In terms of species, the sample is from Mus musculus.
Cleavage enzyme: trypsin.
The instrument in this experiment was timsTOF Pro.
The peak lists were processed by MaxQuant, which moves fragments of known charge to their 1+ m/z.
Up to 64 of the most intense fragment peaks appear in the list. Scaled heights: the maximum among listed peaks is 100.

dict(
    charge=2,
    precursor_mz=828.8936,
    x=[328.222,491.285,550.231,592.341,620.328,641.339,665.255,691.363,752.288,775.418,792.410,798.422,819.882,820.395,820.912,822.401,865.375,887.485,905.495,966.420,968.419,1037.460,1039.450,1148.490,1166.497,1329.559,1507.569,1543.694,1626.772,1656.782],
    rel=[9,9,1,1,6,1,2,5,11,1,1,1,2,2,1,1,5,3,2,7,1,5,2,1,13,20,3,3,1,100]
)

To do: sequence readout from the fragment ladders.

The neutral mass calculated from the precursor m/z 828.8936 and charge 2+ is 1655.773 Da.

y ladder, starting at 19.018 for water plus a proton, read from the C-terminus:
y 550.231: +531.213 = a stretch of undetermined residues
y 665.255: +115.024 = D
y 752.288: +87.033 = S
y 865.375: +113.087 = L/I
y 966.420: +101.045 = T
y 1037.460: +71.040 = A
y 1166.497: +129.037 = E
y 1329.559: +163.062 = Y
y 1543.694: +214.135 = a gap that fits L/I + T (order open)
Delta mass, final y ion to intact peptide (MH+): 113.09 = L/I

b series, read from the N-terminus, beginning at a proton (1.007):
b 328.222: +327.215 = a stretch of undetermined residues
b 491.285: +163.063 = Y
b 620.328: +129.043 = E
b 691.363: +71.035 = A
b 792.410: +101.047 = T
b 905.495: +113.085 = L/I

The steps fix L[214.135]YEATLSD[531.213], where a mass stands for residues that they leave open. L is written for L/I.

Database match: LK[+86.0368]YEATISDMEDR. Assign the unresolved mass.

214.135: K[+86.0368], 214.132 by calculation
531.213: MEDR, 531.211 by calculation
The whole peptide comes to 1655.771 Da, against 1655.773 measured.

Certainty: very likely
Fragment assignments:
550.231  y4+
665.255  y5+
752.288  y6+
865.375  y7+
966.420  y8+
1037.460  y9+
1166.497  y10+
1329.559  y11+
1543.694  y12+
328.222  b2+
491.285  b3+
620.328  b4+
691.363  b5+
792.410  b6+
905.495  b7+
1148.490  y10-H2O+
887.485  b7-H2O+
819.882  precursor-H2O++
1656.782  precursor+